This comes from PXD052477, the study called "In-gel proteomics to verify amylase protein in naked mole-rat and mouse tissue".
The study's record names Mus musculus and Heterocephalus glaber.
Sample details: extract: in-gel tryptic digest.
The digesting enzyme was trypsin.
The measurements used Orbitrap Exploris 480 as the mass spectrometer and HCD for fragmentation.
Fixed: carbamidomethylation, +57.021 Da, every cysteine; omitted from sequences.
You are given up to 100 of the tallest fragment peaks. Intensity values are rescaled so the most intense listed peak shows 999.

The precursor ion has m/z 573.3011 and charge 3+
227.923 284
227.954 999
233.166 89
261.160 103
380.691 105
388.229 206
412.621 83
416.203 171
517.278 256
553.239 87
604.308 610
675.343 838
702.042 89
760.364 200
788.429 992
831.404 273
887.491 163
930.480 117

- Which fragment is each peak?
  233.166 -> a_2; 261.160 -> b_2; 388.229 -> y_3; 517.278 -> y_4; 604.308 -> y_5; 675.343 -> y_6; 760.364 -> b_6; 788.429 -> y_7; 831.404 -> b_7; 887.491 -> y_8; 930.480 -> b_8

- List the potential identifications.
  #1 FLEQQNAVLASEVNR 0.99

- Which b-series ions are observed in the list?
  b2, b6, b7 and b8.

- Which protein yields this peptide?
  Desmin (Des, A0AAX6Q466, Heterocephalus glaber), residues 127 to 141; the same sequence is also encoded elsewhere (other genes: 1).

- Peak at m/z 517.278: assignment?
  mz=517.278; ion=y_4; description=the last 4 residues (EVNR), charge 1+